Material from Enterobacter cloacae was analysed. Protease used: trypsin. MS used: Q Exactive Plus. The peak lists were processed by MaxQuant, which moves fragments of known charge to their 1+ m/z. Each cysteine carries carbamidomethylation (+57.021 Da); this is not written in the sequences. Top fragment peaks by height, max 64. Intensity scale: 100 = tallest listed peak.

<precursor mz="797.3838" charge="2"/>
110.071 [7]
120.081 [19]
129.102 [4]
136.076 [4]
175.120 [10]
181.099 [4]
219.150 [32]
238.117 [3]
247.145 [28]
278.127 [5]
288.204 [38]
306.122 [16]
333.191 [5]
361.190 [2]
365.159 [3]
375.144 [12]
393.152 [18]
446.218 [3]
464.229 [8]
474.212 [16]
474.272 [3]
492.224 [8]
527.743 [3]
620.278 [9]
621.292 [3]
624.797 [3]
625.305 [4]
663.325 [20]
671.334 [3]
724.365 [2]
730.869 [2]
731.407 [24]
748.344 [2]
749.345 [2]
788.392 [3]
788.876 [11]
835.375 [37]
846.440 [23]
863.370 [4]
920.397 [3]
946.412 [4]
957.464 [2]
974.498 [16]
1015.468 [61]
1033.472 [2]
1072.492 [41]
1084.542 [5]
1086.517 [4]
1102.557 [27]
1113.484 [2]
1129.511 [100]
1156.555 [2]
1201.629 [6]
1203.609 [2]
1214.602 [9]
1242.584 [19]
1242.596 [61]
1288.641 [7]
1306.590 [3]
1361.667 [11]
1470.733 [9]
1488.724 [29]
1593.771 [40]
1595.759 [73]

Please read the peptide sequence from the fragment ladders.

Since the precursor at m/z 797.3838 has charge 2+, its neutral mass is 1592.753 Da.

For the y series, read from the C-terminus and start from water plus a proton (19.018):
y1 175.120: +156.102 = R
y2 288.204: +113.084 = L/I
y ion 731.407: +443.203 = a gap, left open
y ion 846.440: +115.033 = D
y ion 974.498: +128.058 = Q
y ion 1102.557: +128.059 = Q
y ion 1201.629: +99.072 = V
y ion 1288.641: +87.012 = S
MH+ - last y ion: 305.12 = a gap, left open

Here is the b series, read from the N-terminus and starting from a proton (1.007):
b ion 306.122: +305.115 = a gap, left open
b ion 393.152: +87.030 = S
b ion 492.224: +99.072 = V
b ion 620.278: +128.054 = Q
b ion 748.344: +128.066 = Q
b ion 863.370: +115.026 = D
b ion 920.397: +57.027 = G
b ion 1033.472: +113.075 = L/I

Across the two ladders, b 1033.472 to the complement of y 288.204: 273.09 = a gap (could be S + W, in either order)

These singly charged ions give only part of the sequence: [305.115]SVQQDGL[273.09]LR. Each L may be isoleucine.

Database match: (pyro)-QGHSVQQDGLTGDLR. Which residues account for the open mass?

305.115 = (pyro)-QGH (calculated 305.112)
273.09 = TGD (calculated 273.096)
The whole peptide comes to 1592.754 Da, against 1592.753 measured.

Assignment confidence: very strong
Ion assignments: y1 (175.120), y2 (288.204), y7 (731.407), y8 (846.440), y9 (974.498), y10 (1102.557), y11 (1201.629), y12 (1288.641), b3 (306.122), b4 (393.152), b5 (492.224), b6 (620.278), b7 (748.344), b8 (863.370), b9 (920.397), b10 (1033.472), b13 (1306.590), y9-NH3 (957.464), y10-H2O (1084.542), b4-H2O (375.144), b5-H2O (474.212), b10-H2O (1015.468), a3 (278.127), a4 (365.159), a5 (464.229), a8 (835.375), p-H2O++ (788.392), p-NH3++ (788.876), p (1593.771), immonium H (110.071)